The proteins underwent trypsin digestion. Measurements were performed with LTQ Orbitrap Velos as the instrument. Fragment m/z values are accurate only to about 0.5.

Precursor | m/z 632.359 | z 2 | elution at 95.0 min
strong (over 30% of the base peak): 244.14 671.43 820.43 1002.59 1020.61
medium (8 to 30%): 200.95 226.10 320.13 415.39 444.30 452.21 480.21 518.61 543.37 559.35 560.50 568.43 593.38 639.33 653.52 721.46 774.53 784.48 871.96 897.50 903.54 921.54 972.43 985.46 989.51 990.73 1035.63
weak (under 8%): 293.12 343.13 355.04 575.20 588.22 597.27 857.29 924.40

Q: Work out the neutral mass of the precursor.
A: 1262.703 Da, found by subtracting 1.00728 from the m/z and multiplying the difference by 2.

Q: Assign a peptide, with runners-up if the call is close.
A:
#1 DLNHLQVTVPK, probability 99%

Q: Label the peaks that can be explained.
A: y2-H2O at 226.10, y2 at 244.14, b3 at 343.13, y4 at 444.30, a4 at 452.21, b4 at 480.21, y9^2 at 518.61, y5 at 543.37, b10^2 at 559.35, b5 at 593.38, y6 at 671.43, b6 at 721.46, y7 at 784.48, b7 at 820.43, y8-H2O or b8-H2O at 903.54, y8 or b8 at 921.54, b9-H2O at 1002.59, b9 at 1020.61, y9 at 1035.63

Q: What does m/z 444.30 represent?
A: The ion y4 gives the peak at m/z 444.30; it corresponds to the last 4 residues (TVPK), charge 1+.

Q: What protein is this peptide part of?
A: 40S ribosomal protein S4 (LDBPK_131120, A0A3Q8I8K3), residues 228 to 238 (other genes whose proteins hold it: 1).

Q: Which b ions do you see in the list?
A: b3, b4, b5, b6, b7, b9 and b10.